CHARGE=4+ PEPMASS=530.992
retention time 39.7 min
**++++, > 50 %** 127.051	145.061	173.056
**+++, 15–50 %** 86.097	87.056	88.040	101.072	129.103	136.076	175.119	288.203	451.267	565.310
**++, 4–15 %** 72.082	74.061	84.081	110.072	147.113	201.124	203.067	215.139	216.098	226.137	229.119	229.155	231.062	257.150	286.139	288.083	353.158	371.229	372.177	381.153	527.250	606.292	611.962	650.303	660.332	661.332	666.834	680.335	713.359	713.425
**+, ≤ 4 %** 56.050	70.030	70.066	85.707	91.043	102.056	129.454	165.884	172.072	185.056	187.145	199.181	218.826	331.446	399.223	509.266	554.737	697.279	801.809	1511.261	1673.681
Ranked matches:
1. GDDGAHSTNEKIDTDNYIR [good, 90%]
Formula: C86H133N27O36; Theoretical neutral mass: 2119.9407 Da; Share of listed intensity explained: 61%; Bond coverage: 7 of 18; Protein: Glutamate carboxypeptidase (CNAG_00176, J9VDE9); Location: 441-459; Organism: Cryptococcus neoformans
Ions assigned: {"173.056": "b2", "145.061": "a2", "86.097": "immonium L/I", "136.076": "immonium Y", "288.203": "y2", "175.119": "y1", "451.267": "y3", "88.040": "immonium D", "565.310": "y4", "87.056": "immonium N", "84.081": "immonium K-NH3", "229.119": "int. ID", "201.124": "int. ID-CO", "288.083": "b3", "371.229": "int. EKI", "381.153": "int. DGAH", "231.062": "int. DD", "110.072": "immonium H", "203.067": "int. DD-CO", "74.061": "immonium T", "650.303": "y17^3", "611.962": "y16^3", "353.158": "int. GAHS", "216.098": "int. TN", "226.137": "y3^2", "680.335": "y5", "102.056": "immonium E"}

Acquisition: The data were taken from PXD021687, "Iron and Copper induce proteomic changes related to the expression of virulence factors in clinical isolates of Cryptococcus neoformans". Sampled organism(s): Cryptococcus neoformans VNI. Sample details: strain: clinical isolate 2807 (VNI); material: cytoplasmic protein extract of yeast cells; medium: minimal medium. Peptides were produced with trypsin as the protease. Measurements were performed with Q Exactive HF as the instrument.